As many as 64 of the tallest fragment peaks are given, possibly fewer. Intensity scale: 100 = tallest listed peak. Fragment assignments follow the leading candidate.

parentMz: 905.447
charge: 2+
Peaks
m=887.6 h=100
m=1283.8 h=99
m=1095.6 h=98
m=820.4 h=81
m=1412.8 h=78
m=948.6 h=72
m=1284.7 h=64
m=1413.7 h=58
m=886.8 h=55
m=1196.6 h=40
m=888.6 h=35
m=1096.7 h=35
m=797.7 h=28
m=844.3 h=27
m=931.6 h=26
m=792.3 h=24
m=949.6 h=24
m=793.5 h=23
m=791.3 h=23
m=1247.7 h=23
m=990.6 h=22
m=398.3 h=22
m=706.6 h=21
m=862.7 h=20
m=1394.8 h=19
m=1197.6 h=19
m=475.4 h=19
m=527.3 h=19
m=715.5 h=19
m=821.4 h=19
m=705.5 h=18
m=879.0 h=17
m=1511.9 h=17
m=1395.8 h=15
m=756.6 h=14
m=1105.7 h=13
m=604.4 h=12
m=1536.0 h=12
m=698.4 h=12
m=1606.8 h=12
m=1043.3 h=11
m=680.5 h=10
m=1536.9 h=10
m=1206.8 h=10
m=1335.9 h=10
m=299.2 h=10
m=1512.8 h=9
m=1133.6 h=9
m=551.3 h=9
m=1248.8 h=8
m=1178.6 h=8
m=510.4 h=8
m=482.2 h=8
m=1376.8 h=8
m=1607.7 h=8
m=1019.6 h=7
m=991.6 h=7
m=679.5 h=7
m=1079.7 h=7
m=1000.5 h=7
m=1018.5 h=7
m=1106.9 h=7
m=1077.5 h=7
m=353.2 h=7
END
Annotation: -
Rank 1: unidentified
Neutral mass: 1808.879 Da

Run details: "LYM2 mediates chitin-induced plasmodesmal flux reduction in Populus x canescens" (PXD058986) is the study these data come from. The sample derives from Populus tremula x Populus alba. Sample conditions: strain: INRA 717-1B4; material: leaf; extract: chitin bead affinity pull-down, SDS-PAGE gel slice in-gel tryptic digest. Digestion: trypsin. Acquired on LTQ Orbitrap Velos. MS2 resolution: low (0.5 m/z tolerance).